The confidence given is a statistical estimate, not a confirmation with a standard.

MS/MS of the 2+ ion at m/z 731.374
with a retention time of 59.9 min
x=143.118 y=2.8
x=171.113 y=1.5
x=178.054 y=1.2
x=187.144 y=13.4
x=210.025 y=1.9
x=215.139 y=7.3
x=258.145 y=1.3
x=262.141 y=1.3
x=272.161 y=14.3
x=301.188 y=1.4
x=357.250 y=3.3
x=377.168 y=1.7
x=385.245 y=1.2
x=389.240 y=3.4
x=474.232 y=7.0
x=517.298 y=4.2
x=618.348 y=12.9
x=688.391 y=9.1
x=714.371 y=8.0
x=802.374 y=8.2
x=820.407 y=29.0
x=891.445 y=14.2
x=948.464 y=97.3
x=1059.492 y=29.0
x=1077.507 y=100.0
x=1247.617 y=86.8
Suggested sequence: TLGIEGASDTQLEK, 99%
Matched intensity: 91%
Bond coverage: 9 of 13
From protein: Collagen alpha-6(VI) chain (COL6A6, A6NMZ7)
Protein positions: 364-377
Neutral mass: 1460.733 Da
Residues the ladder does not order: T1-L2, S8-D9, L12-K14
What each peak is: 389.240 y3, 517.298 y4, 618.348 y5, 820.407 y7, 891.445 y8, 948.464 y9, 1077.507 y10, 1247.617 y12, 215.139 b2, 272.161 b3, 385.245 b4, 258.145 y2-H2O, 1059.492 y10-H2O, 187.144 a2, 357.250 a4, 143.118 internal-LG-CO, 171.113 internal-LG

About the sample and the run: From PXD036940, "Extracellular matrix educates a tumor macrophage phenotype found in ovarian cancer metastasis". Taxonomy: Homo sapiens. Enzymatic digestion was performed using trypsin. The mass spectrometer was Q Exactive.